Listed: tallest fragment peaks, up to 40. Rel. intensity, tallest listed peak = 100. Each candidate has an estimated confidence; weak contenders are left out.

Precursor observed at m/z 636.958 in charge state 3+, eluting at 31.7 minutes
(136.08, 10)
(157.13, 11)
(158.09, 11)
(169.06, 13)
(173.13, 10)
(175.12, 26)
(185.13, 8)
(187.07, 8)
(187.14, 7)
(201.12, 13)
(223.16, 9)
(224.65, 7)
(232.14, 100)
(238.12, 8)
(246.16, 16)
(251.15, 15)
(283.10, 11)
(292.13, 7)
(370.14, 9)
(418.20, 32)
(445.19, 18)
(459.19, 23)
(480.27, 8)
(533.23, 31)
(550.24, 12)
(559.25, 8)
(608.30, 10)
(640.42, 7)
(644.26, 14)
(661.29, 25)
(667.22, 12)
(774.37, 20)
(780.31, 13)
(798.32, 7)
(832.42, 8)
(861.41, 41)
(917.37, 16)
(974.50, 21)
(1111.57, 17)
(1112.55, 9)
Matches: {"EGNSC(+57.02)HIHLSLQDADGR": 0.99}
PTMs: carbamidomethylation on C5
Chemical formula: C76H121N27O29S
Theoretical neutral mass: 1907.8544 Da
Bonds covered: 10 of 16
Source protein: Glutamine synthetase family protein (OGH68_06730, A0ABY6I2R4)
Position in protein: 259-275
Marked peaks: 232.14 y2 | 861.41 y8 | 418.20 y4 | 533.23 y5 | 175.12 y1 | 661.29 y6 | 459.19 b8-H2O 2+ | 974.50 y9 | 774.37 y7 | 917.37 b8-H2O | 251.15 int HI | 644.26 y6-NH3 | 780.31 b7-H2O | 201.12 int LS | 169.06 b2-H2O | 667.22 b6-H2O | 158.09 y1-NH3 | 283.10 b3-H2O | 173.13 int LS-CO | 223.16 int HI-CO | 370.14 b4-H2O | 559.25 b10-H2O 2+ | 187.07 b2 | 798.32 b7

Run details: In terms of species, the sample is from Streptomyces peucetius subsp. caesius. Proteolytic enzyme: trypsin. Instrument: Q Exactive HF, HCD.